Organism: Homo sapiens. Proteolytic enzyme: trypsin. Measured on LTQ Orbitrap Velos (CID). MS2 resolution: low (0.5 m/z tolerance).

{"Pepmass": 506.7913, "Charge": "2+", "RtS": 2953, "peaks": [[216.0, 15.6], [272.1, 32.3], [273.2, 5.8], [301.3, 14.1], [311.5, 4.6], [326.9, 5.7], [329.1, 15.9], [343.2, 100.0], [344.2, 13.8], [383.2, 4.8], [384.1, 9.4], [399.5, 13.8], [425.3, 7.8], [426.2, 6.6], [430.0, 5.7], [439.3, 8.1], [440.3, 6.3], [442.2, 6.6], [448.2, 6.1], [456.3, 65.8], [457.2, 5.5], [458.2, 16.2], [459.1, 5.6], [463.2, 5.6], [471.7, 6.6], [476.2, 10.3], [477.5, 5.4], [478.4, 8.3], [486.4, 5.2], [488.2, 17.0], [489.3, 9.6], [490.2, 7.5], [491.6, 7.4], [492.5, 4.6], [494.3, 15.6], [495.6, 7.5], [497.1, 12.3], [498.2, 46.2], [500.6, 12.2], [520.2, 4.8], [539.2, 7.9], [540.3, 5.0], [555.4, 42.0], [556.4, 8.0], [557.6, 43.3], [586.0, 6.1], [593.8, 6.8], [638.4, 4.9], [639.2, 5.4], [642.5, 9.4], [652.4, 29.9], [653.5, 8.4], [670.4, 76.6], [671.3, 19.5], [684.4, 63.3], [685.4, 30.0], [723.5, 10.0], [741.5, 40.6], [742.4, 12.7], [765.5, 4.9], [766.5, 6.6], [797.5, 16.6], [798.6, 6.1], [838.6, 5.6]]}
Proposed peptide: SGAIEVLAPR (secure)
PTMs: none; Formula: C44H77N13O14; Precursor mass error: -3.2 ppm; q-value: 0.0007; Taxon: Homo sapiens
Assigned peaks: y2 = 272.1 | y3 = 343.2 | y4 = 456.3 | y5 = 555.4 | y6 = 684.4 | y7 = 797.5 | y7^2+ = 399.5 | b3 = 216.0 | b4 = 329.1 | b5 = 458.2 | b7 = 670.4 | b8 = 741.5 | b9 = 838.6 | y4-NH3 = 439.3 | b7-H2O = 652.4 | b8-H2O = 723.5 | parent-H2O^2+ = 498.2 | y4 iso1 = 457.2 | b5 iso1 = 459.1 | y5 iso1 = 556.4 | b7-H2O iso1 = 653.5 | b7 iso1 = 671.3 | y6 iso1 = 685.4 | b8 iso1 = 742.4 | y7 iso1 = 798.6